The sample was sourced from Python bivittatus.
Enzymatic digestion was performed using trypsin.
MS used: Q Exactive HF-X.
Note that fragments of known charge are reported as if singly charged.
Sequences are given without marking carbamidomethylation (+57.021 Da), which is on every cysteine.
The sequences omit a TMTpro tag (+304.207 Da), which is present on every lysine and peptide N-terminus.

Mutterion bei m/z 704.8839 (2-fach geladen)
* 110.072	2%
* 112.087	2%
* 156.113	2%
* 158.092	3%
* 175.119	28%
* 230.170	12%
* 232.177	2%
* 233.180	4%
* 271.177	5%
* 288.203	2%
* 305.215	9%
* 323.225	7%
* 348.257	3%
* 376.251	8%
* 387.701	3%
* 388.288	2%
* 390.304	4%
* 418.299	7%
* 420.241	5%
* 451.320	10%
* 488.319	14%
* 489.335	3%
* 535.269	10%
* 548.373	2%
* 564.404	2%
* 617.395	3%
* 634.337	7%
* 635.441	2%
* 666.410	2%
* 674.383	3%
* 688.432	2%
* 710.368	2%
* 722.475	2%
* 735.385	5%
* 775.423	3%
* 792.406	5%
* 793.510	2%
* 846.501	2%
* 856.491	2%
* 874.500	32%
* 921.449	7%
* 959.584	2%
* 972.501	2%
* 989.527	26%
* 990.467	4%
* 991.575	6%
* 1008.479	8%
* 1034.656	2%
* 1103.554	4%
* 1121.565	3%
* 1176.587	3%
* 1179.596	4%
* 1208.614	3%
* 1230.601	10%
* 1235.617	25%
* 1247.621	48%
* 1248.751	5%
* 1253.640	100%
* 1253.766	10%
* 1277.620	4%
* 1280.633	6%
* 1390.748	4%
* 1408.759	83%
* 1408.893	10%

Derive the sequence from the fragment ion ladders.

The neutral mass is 1407.753 Da for the 2+ precursor at m/z 704.8839.

Series: y; read from: C-terminus; start: water plus a proton (19.018):
y1 175.119: +156.101 = R
y2 288.203: +113.084 = L/I
y4 488.319: +200.116 = a gap (could be L/I + S, or T + V, in either order)
y? 674.383: +186.064 = a gap (could be W, or A + D, or E + G, in either order)
y? 874.500: +200.117 = a gap (could be L/I + S, or T + V, in either order)
y? 989.527: +115.027 = D
MH+ exceeds the last y ion by 419.23, corresponding to D with the terminal +304.21

b ions, from the N-terminus, starting at a proton (1.007):
b1 420.241: +419.234 = D with the terminal +304.21
b2 535.269: +115.028 = D
b3 634.337: +99.068 = V
b4 735.385: +101.048 = T
b5 792.406: +57.021 = G
b6 921.449: +129.043 = E
b7 1008.479: +87.030 = S
b8 1121.565: +113.086 = L/I
The last b ion falls 269.18 short of MH+ minus water, which corresponds to a gap (could be L/I + R, in either order)

Assigned peptide DDVTGESLIR, theoretical mass 1407.753 Da. Caveat: nothing in these steps tells L from I.

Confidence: high
Fragment matches: {"imm(R-NH3)": 112.087, "y1-NH3": 158.092, "y1": 175.119, "y2-NH3": 271.177, "y2": 288.203, "intact tag": 305.215, "b1": 420.241, "y4": 488.319, "b2": 535.269, "b3": 634.337, "y6": 674.383, "b4": 735.385, "b5": 792.406, "y8-H2O": 856.491, "y8": 874.500, "b6": 921.449, "y9-NH3": 972.501, "y9": 989.527, "b7-H2O": 990.467, "b7": 1008.479, "b8-H2O": 1103.554, "b8": 1121.565, "parent": 1408.759}